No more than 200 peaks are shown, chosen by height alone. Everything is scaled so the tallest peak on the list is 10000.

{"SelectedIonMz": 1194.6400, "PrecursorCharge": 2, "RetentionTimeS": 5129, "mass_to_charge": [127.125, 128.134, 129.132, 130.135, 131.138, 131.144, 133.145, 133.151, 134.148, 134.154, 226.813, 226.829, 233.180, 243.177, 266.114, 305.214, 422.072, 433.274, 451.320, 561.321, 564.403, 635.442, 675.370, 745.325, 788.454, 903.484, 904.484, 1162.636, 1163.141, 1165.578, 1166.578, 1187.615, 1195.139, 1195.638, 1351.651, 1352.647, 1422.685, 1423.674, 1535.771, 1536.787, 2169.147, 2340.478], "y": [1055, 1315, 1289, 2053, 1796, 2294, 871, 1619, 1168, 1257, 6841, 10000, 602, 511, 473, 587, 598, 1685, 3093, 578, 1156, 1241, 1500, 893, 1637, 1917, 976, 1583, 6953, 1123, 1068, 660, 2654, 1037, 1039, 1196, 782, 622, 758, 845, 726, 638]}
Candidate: (+304.21)-QQNIDFDADALAM(+15.99)ALK(+304.21)
Confidence in the match: 0.99
Lower-ranked matches: nothing close
Precursor error: +0.1 ppm
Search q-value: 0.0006
Source protein: Peptidyl-prolyl cis-trans isomerase (fkpA, Q6MK44)
Residues: 47-62
Observed mass: 2387.265 Da
Fragment matches:
127.125 → reporter
128.134 → reporter
129.132 → reporter
130.135 → reporter
131.138 → reporter
131.144 → reporter
133.145 → reporter
133.151 → reporter
134.148 → reporter
134.154 → reporter
305.214 → whole tag
433.274 → b1
451.320 → y1
561.321 → b2
564.403 → y2
635.442 → y3
675.370 → b3
788.454 → b4
903.484 → b5
904.484 → b5 iso1
1162.636 → parent-CH4SO^2
1165.578 → b7
1166.578 → b7 iso1
1351.651 → b9
1352.647 → b9 iso1
1422.685 → b10
1535.771 → b11
1536.787 → b11 iso1

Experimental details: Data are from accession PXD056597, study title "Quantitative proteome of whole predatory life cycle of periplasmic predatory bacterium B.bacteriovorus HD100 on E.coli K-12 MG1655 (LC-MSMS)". The material is from Bdellovibrio bacteriovorus HD100. Experimental condition: strain: HD100 and K-12 MG1655; material: cell pellet; genotype: wild type; medium: Ca/HEPES buffer. The digest was prepared with trypsin. Instrument = Orbitrap Fusion Lumos.